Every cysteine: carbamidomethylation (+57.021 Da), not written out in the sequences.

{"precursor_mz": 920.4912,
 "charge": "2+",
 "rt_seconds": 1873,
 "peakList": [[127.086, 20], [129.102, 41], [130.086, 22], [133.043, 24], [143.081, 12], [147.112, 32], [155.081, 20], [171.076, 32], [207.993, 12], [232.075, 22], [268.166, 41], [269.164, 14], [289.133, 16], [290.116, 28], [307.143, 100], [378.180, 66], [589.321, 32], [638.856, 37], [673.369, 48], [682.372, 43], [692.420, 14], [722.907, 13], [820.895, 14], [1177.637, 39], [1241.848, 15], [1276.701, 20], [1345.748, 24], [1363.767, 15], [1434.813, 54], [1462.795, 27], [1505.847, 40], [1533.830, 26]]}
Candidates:
1) ATLIHRLGGEEVSVACK [probable]
Chemical formula: C78H134N24O25S | From protein: Alpha-2-HS-glycoprotein (Ahsg, P24090) | Position in protein: 232-248 | Observed mass: 1838.968 Da | Residues the ladder does not order: A1-R6, L7-E11
Peak assignments:
* 129.102 = y1-H2O
* 130.086 = y1-NH3
* 133.043 = Imm-C(cam)
* 147.112 = y1
* 155.081 = b2-H2O
* 232.075 = internal AC
* 268.166 = b3-H2O
* 289.133 = y2-H2O
* 290.116 = y2-NH3
* 307.143 = y2
* 378.180 = y3
* 589.321 = b11^2
* 638.856 = b12^2
* 673.369 = b13-H2O^2
* 682.372 = b13^2
* 692.420 = b6
* 722.907 = b14-H2O^2
* 1177.637 = b11
* 1276.701 = b12
* 1434.813 = a14
* 1462.795 = b14
* 1505.847 = a15
* 1533.830 = b15

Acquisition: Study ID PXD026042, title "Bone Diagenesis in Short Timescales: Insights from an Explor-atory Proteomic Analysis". This one is from Rattus rattus. Sample details: material: limb bone; extract: acid-insoluble guanidine hydrochloride extract. Proteins were proteolysed with trypsin. Instrument = Q Exactive HF.